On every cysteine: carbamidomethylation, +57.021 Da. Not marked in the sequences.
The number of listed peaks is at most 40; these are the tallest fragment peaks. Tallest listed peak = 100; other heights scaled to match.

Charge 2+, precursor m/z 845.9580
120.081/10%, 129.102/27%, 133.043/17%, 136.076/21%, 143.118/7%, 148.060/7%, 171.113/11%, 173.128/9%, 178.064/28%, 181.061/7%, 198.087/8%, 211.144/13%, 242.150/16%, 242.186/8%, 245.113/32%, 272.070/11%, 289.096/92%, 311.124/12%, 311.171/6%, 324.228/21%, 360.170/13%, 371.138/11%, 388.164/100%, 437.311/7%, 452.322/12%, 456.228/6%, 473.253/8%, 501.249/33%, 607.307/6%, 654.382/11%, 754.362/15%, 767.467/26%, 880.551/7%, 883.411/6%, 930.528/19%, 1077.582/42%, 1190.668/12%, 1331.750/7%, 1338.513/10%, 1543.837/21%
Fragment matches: {"133.043": "a1", "136.076": "immonium Y", "148.060": "y1", "211.144": "int. LP", "242.186": "int. LK", "272.070": "b2-NH3", "289.096": "b2", "311.124": "y2", "324.228": "int. ILP", "360.170": "a3", "371.138": "b3-NH3", "388.164": "b3", "437.311": "int. ILPL", "452.322": "int. PLLK", "473.253": "a4", "501.249": "b4", "654.382": "int. PLLKSD", "754.362": "y6", "1077.582": "y9", "1190.668": "y10"}
Suggested sequence: CQVILPLLKSDLYE [99%]
Chemical formula: C77H127N17O23S; Cleavages seen: 7 of 13; Organism: Homo sapiens; Neutral mass: 1689.901 Da

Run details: The sample material stems from Homo sapiens. Recorded for this sample: strain: HEK 293T cells (expression host); material: purified recombinant Sgk3 protein; extract: GluC digest. Peptides were generated by digestion with Glu-C. Source instrument: Q Exactive. Multiply charged fragments may be listed at their singly charged m/z, since the data were charge-deconvoluted.